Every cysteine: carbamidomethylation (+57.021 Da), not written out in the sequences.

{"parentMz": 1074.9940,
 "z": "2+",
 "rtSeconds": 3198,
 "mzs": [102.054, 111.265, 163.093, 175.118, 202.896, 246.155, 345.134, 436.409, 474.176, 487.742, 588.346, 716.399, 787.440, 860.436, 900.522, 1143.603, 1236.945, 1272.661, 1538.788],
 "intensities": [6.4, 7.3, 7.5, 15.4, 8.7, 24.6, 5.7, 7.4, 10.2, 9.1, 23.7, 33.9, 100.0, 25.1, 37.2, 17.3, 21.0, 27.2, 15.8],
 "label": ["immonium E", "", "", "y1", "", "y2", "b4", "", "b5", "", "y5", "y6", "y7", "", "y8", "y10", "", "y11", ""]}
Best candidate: SAADEGQAM(+15.99)ENEIAQQTIAR (confidence 0.99)
Modifications: oxidation on M9
Chemical formula: C85H141N27O36S
Monoisotopic mass: 2147.9753 Da
Precursor mass error: -0.9 ppm
Source protein: Dynein heavy chain at 16F (Dhc16F, Q9VWZ3)
Species: Drosophila melanogaster
Residues whose order the peaks leave open: S1-D4, G6-M9, N11-E12, Q16-I18

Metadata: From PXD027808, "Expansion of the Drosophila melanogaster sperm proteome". Sample origin: Drosophila melanogaster. Sample details: strain: w1118; material: sperm from seminal vesicles; time: 7 days old; medium: cornmeal medium. Proteolytic enzyme: trypsin. Spectra from Q Exactive.